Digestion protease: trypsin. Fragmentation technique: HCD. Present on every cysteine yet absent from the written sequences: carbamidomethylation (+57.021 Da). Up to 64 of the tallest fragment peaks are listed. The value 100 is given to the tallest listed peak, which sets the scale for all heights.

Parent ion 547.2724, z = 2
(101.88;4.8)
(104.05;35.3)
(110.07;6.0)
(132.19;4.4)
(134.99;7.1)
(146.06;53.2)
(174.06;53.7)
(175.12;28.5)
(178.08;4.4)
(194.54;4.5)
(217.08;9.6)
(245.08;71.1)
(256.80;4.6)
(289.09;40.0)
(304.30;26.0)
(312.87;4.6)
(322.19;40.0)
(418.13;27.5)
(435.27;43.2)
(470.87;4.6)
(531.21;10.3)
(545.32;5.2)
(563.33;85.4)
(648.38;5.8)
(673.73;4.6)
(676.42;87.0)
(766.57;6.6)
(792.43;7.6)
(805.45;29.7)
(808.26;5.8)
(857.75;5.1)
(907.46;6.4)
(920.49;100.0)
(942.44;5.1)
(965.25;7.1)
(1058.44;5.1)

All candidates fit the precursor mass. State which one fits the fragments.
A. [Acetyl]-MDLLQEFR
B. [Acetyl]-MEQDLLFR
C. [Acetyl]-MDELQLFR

[Acetyl]-MDELQLFR, listed as C. Matched b and y fragment ions: 6 for A, 5 for B and 11 for C.

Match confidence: almost certain, 99%
Peak identities: 104.05 (M immonium), 146.06 (a1), 174.06 (b1), 175.12 (y1), 217.08 (int(DE-CO)), 245.08 (int(DE)), 289.09 (b2), 322.19 (y2), 418.13 (b3), 435.27 (y3), 531.21 (b4), 545.32 (y4-H2O), 563.33 (y4), 676.42 (y5), 805.45 (y6), 920.49 (y7)